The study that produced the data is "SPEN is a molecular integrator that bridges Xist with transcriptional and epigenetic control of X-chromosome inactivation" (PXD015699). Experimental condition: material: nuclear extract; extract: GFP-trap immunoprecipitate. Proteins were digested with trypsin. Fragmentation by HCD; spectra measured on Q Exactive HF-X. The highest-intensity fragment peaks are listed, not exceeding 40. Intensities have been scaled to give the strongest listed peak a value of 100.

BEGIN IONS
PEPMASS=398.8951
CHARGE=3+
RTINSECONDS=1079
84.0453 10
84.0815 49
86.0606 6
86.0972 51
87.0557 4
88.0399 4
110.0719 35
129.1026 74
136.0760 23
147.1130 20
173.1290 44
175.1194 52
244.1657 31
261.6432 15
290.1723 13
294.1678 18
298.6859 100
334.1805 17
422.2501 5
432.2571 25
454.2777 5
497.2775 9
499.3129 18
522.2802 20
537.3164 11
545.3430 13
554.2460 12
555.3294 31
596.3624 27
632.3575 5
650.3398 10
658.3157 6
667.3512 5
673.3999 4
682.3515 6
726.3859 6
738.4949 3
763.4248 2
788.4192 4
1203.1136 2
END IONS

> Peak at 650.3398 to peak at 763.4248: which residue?
Gap 113.0850: leucine or isoleucine (L/I), residue mass 113.0841.

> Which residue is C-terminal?
R, that is, arginine.

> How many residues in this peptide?
It has 9 residues.

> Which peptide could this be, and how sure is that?
RHIDQLKER
P(correct): 99%

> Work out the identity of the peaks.
y1 +R at 175.12, y3 +KE at 432.26, y4 +L at 545.34, y5 +Q at 673.40, b2 +RH at 294.17, b4 +ID at 522.28, b4++ at 261.64, b5 +Q at 650.34, b6 +L at 763.42, immonium E-H2O at 84.05, immonium K-NH3 at 84.08, immonium L/I at 86.10, immonium D at 88.04, immonium H at 110.07

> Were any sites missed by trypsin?
The chain stayed uncut after R1 and K7, which makes 2.

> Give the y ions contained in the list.
y1, y3, y4 and y5.

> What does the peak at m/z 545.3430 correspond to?
At m/z 545.3430: y4, corresponding to the last 4 residues (LKER), charge 1+.

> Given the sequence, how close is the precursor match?
The computed m/z is 398.8949; the error is therefore +0.5 ppm.